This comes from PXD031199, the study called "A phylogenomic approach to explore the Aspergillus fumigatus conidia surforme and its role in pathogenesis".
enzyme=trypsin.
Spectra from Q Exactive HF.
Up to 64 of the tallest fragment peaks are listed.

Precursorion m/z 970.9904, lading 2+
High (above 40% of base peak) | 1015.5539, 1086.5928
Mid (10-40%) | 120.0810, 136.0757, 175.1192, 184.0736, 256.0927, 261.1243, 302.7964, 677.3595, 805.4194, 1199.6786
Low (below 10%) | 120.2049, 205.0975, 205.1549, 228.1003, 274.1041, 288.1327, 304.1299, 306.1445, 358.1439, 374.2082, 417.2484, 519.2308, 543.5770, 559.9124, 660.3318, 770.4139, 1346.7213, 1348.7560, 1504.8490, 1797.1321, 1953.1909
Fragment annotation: 175.1192 = y(1); 417.2484 = y(3); 677.3595 = y(5); 805.4194 = y(7); 1015.5539 = y(9); 1086.5928 = y(10); 1199.6786 = y(11); 274.1041 = b(3); 660.3318 = y(5)-NH3; 256.0927 = b(3)-H2O; 261.1243 = int(PY); 288.1327 = int(GTF-H2O); 306.1445 = int(GTF); 374.2082 = int(PYI); 120.0810 = imm(F); 136.0757 = imm(Y)
Potential peptides:
1. GSEYGTFLAPLGAPYIER, very high, 99%
Mods: none | Theoretical neutral mass: 1939.9680 Da | Matched intensity: 72% | Bond coverage: 8 of 17 | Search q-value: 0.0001 | Precursor neutral mass: 1939.966 Da | Cleavage: one end was not made by the enzyme